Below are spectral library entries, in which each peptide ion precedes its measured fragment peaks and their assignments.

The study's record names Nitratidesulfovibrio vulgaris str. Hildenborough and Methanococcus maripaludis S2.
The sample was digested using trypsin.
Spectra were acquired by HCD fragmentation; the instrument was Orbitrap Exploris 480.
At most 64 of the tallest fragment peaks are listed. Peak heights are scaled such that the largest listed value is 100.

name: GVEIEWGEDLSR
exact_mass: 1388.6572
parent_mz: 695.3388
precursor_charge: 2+
mz: [101.071, 102.055, 104.053, 120.081, 129.103, 130.087, 136.077, 147.114, 157.098, 173.129, 175.120, 201.124, 215.140, 239.151, 240.135, 242.150, 243.134, 257.163, 258.146, 275.171, 286.140, 353.220, 371.233, 375.238, 388.258, 436.702, 445.705, 472.247, 473.779, 493.243, 501.343, 502.250, 588.372, 601.299, 672.328, 676.329, 686.866, 687.362, 759.399, 789.925, 790.446, 791.442, 803.377, 862.404, 872.396, 874.464, 890.408, 908.982, 929.524, 973.482, 975.495, 985.480, 991.446, 1003.493, 1088.584, 1104.539, 1105.522, 1116.573, 1173.617, 1214.675, 1216.651, 1233.584, 1244.633, 1262.633]
i: [14, 6, 6, 7, 42, 11, 10, 27, 13, 10, 13, 15, 8, 6, 11, 7, 5, 23, 43, 26, 25, 6, 5, 10, 16, 10, 9, 5, 12, 7, 5, 10, 7, 6, 10, 26, 9, 38, 7, 8, 7, 16, 17, 41, 19, 5, 48, 5, 11, 6, 26, 6, 30, 99, 42, 13, 5, 100, 6, 8, 11, 5, 50, 8]
ann: [null, "immonium E", null, null, "a2", null, null, null, "b2", null, "y1", null, null, null, null, null, null, null, "a3", null, "b3", null, null, "y3", null, null, null, "y4-H2O", null, null, null, null, null, "y5-H2O", null, "y6", null, null, null, null, null, null, null, "y7", null, null, null, null, null, null, null, null, "y8", null, null, "y9", null, null, null, null, null, "y10", null, null]
Confidence: 0.99

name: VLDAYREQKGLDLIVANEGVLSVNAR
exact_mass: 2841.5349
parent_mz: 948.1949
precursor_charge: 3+
mz: [110.072, 129.103, 136.076, 175.120, 185.166, 213.161, 286.142, 328.189, 360.203, 399.226, 459.270, 546.302, 637.357, 659.387, 685.863, 694.866, 718.389, 728.898, 737.412, 742.408, 744.403, 751.408, 758.457, 786.931, 793.953, 799.449, 800.936, 807.949, 809.437, 809.933, 815.478, 843.479, 843.983, 847.442, 857.487, 884.486, 893.007, 893.497, 930.481, 939.482, 939.973, 942.517, 943.200, 944.516, 950.015, 975.493, 992.523, 1014.548, 1041.528, 1043.552, 1058.566, 1092.600, 1103.594, 1112.567, 1129.601, 1170.570, 1228.670, 1269.634, 1273.708, 1289.650, 1340.666, 1341.750, 1388.739, 1453.745]
i: [9, 23, 8, 10, 32, 18, 7, 14, 9, 14, 8, 29, 13, 42, 7, 38, 10, 7, 17, 11, 10, 37, 16, 11, 38, 7, 15, 30, 8, 34, 78, 13, 16, 10, 26, 8, 12, 10, 8, 8, 22, 19, 11, 35, 9, 31, 8, 16, 13, 7, 67, 8, 15, 10, 100, 14, 79, 10, 8, 7, 14, 16, 11, 8]
ann: [null, null, "immonium Y", "y1", "a2", "b2", "internal-GLD", "b3", "y3", "b4", "y4", "y5", "b11++", "y6", "b12-H2O++", "b12++", "b6", null, null, "b13-H2O++", null, "b13++", "y7", null, null, null, null, "b14++", null, null, "y8", null, null, "b7", "b15++", "b16-NH3++", "b16++", null, null, null, null, "precursor-NH3+++", null, "y9", "b17++", "b8", null, "b18++", "y10-NH3", null, "y10", "b20++", "b9", "y11-NH3", "y11", null, "y12", null, "b11", null, null, "y13", "b12", null]
Confidence: 0.99